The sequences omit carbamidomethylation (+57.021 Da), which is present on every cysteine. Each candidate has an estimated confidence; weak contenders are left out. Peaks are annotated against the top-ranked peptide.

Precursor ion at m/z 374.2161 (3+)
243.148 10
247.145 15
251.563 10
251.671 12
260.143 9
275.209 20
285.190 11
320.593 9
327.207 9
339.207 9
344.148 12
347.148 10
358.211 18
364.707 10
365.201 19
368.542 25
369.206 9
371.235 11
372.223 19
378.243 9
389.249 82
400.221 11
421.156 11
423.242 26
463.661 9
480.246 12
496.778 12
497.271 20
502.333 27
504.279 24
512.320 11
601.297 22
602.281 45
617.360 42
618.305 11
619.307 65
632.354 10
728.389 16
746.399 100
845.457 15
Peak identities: 275.21 y2+ +KK, 389.25 y3+ +N, 502.33 y4+ +I, 251.67 y4++, 617.36 y5+ +D, 746.40 y6+ +E, 423.24 y7++ +V, 496.78 y8++ +F, 504.28 b4+, 619.31 b5+ +D, 372.22 y3-NH3+, 728.39 y6-H2O+, 358.21 b3-NH3+, 601.30 b5-H2O+, 602.28 b5-NH3+, 368.54 parent-NH3+++, 247.15 internal-FV
Assignment: KFVEDINKK, probability 0.99
PTMs: none
Protein: Chromosomal replication initiator protein DnaA (dnaA, A0A1G5I4A6)
Residues: 464-472
Precursor neutral mass: 1119.626 Da
Order not shown by the fragments: none

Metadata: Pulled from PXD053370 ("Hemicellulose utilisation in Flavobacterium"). The material is from Flavobacterium sp. F52. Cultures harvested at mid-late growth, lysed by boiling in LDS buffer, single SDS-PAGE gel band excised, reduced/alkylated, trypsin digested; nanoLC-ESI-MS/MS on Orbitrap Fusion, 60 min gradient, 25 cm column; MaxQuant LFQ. Recorded for this sample: material: whole cells; medium: minimal A medium with glucose. The enzyme used for digestion was trypsin. The instrument in this experiment was Orbitrap Fusion.